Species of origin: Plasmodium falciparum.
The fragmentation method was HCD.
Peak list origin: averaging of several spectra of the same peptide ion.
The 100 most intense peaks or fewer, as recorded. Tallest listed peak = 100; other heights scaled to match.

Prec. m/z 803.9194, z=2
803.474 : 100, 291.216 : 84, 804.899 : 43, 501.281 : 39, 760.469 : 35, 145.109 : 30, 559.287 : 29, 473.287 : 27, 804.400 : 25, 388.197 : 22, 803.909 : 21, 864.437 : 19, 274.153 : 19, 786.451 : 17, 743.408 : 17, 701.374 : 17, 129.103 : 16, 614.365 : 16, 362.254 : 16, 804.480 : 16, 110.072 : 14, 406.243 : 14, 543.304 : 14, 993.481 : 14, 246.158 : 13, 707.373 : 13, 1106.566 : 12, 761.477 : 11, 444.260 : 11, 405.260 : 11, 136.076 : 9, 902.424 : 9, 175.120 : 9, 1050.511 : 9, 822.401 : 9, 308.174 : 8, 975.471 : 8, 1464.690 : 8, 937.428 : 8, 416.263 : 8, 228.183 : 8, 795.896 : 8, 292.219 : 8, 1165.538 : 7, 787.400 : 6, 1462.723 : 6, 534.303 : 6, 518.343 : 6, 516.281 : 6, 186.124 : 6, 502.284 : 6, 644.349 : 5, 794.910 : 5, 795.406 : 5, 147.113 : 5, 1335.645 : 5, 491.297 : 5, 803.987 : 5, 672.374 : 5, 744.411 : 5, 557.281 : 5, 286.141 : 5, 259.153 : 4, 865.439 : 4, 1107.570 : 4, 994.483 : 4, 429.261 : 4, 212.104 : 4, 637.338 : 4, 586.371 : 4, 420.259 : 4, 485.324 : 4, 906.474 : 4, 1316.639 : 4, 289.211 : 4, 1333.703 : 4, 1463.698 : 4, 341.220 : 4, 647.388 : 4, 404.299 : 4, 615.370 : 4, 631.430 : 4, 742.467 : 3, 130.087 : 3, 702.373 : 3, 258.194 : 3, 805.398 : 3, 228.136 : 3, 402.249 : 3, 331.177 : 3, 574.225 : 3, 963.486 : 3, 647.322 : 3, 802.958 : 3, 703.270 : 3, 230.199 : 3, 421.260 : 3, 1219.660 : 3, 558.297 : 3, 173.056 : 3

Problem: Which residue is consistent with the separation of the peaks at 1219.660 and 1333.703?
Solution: They sit 114.043 apart, and that matches asparagine (N) (residue mass 114.043).

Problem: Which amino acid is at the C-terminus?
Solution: Lysine, symbol K.

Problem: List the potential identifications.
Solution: [+144.1021]-ENLLEYGTHDK[+144.1021] (very high)

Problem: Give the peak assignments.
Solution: 291.216 (y1 +K[+144.1021]), 406.243 (y2 +D), 543.304 (y3 +H), 644.349 (y4 +T), 701.374 (y5 +G), 864.437 (y6 +Y), 993.481 (y7 +E), 1106.566 (y8 +L), 1219.660 (y9 +L), 1333.703 (y10 +N), 274.153 (b1 +[+144.1021]-E), 388.197 (b2 +N), 501.281 (b3 +L), 614.365 (b4 +L), 743.408 (b5 +E), 906.474 (b6 +Y), 963.486 (b7 +G), 1316.639 (b10 +THD), 975.471 (y7-H2O), 246.158 (a1), 473.287 (a3), 586.371 (a4), 228.136 (int. NL), 341.220 (int. NLL), 110.072 (imm(H)), 136.076 (imm(Y)), 145.109 (whole tag), 292.219 (y1 iso1), 502.284 (b3 iso1), 615.370 (b4 iso1), 702.373 (y5 iso1), 744.411 (b5 iso1), 865.439 (y6 iso1), 994.483 (y7 iso1), 1107.570 (y8 iso1)